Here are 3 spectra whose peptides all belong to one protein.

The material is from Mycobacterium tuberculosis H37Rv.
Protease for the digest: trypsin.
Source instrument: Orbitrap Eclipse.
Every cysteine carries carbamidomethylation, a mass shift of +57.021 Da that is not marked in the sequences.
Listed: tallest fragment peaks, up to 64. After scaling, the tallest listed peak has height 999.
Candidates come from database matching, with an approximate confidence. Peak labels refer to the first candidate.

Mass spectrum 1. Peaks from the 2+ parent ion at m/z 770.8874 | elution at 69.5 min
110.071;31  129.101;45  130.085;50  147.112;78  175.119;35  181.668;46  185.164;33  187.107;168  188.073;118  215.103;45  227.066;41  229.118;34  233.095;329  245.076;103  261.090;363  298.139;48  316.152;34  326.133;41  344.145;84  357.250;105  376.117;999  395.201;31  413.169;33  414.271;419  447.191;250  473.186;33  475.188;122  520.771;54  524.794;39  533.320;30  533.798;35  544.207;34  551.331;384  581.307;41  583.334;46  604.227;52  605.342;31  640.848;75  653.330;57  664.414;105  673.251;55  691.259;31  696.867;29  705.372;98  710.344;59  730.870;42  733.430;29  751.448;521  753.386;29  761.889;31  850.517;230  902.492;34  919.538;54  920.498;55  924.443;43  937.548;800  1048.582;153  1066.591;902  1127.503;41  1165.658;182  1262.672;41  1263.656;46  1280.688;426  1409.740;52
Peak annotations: y_1 (147.112), y_3 (357.250), y_4 (414.271), y_5 (551.331), y_6 (664.414), y_7 (751.448), y_8 (850.517), y_9 (937.548), y_10 (1066.591), y_10 2+ (533.798), y_11 (1165.658), y_11 2+ (583.334), y_12 (1280.688), y_12 2+ (640.848), y_13 (1409.740), y_13 2+ (705.372), b_2 (261.090), b_3 (376.117), b_4 (475.188), b_5 (604.227), b_6 (691.259), b_10 (1127.503), y_1-H2O (129.101), y_1-NH3 (130.085), y_7-H2O (733.430), y_9-H2O (919.538), y_10-H2O (1048.582), y_10-H2O 2+ (524.794), y_12-H2O (1262.672), y_12-NH3 (1263.656), b_6-H2O (673.251), a_2 (233.095), a_4 (447.191), precursor-H2O 2+ (761.889), SV internal (187.107), DV internal (215.103), ED-H2O internal (227.066), VE internal (229.118), ED internal (245.076), VES-H2O internal (298.139), VES internal (316.152), EDV-H2O internal (326.133), EDV internal (344.145), SLHG internal (395.201), EDVE internal (473.186), immonium H (110.071)
Peptide call: MEDVESVSLHGPLK
How sure: very strong, 99%

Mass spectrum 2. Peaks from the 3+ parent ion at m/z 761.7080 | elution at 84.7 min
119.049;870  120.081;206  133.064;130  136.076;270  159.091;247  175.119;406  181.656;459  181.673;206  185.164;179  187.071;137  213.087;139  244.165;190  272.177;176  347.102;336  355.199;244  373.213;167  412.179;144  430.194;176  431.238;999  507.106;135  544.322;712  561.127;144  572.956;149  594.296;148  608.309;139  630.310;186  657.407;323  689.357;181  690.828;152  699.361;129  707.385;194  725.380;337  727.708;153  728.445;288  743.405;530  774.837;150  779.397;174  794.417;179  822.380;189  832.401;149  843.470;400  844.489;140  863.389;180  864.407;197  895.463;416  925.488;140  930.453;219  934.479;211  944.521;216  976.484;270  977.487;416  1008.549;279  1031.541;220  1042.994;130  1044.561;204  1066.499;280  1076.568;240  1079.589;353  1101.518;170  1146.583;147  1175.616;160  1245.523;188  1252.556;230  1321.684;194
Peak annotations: y_1 (175.119), y_4 (431.238), y_5 (544.322), y_6 (657.407), y_7 (728.445), y_8 (843.470), y_9 (944.521), y_10 (1031.541), y_11 (1146.583), b_10 (1066.499), b_12 (1252.556), a_2 (272.177), immonium W (159.091)
Peptide call: WLAEHAATGEADSTDALIGAQR
How sure: very strong, 99%
Further peaks fit a co-eluting peptide: AASLTAITSANYIAR, 2+, precursor 761.92. Ions: y_6 (707.385), y_7 (794.417), y_8 (895.463), y_9 (1008.549), y_10 (1079.589)

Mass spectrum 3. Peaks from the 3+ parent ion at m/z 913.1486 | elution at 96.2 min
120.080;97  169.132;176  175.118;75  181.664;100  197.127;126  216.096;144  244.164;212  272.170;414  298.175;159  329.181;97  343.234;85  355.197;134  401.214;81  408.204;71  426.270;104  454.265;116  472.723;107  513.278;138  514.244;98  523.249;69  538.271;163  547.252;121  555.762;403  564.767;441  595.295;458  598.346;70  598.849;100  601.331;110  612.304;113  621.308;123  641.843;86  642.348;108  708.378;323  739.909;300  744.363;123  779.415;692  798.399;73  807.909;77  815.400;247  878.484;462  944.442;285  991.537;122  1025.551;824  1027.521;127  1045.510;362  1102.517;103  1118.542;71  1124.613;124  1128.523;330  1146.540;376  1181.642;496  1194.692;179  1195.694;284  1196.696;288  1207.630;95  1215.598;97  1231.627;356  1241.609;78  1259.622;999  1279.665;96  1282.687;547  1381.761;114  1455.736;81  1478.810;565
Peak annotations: y_1 (175.118), y_2 (272.170), y_3 (401.214), y_4 (538.271), y_5 (595.295), y_6 (708.378), y_7 (779.415), y_8 (878.484), y_9 (1025.551), y_9 2+ (513.278), y_10 (1124.613), y_11 (1181.642), y_12 (1282.687), y_12 2+ (641.843), y_13 (1381.761), y_14 (1478.810), y_14 2+ (739.909), b_7 (744.363), b_8 (815.400), b_8 2+ (408.204), b_9 (944.442), b_9 2+ (472.723), b_10 2+ (523.249), b_11 (1146.540), b_12 (1259.622), b_14 (1455.736), b_2-NH3 2+ (120.080), b_10-H2O 2+ (514.244), b_11-H2O (1128.523), b_11-H2O 2+ (564.767), b_12-H2O 2+ (621.308), b_16-H2O 2+ (798.399), a_11 (1118.542), a_12 (1231.627), PV-CO internal (169.132), PV internal (197.127), TN internal (216.096), PVT internal (298.175), PVTG internal (355.197), PVTGV internal (454.265), PVTGVF internal (601.331), y_12 2+ M+1 (642.348)
Peptide call: VRDTNTGAETTLPVTGVFVAIGHEPR
How sure: very strong, 99%

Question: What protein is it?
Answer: Thioredoxin reductase (trxB, P9WHH1).

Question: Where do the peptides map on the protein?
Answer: MEDVESVSLHGPLK (90-103), VRDTNTGAETTLPVTGVFVAIGHEPR (228-253), WLAEHAATGEADSTDALIGAQR (314-335).

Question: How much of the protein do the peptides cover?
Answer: Coverage 19% (62/335 residues).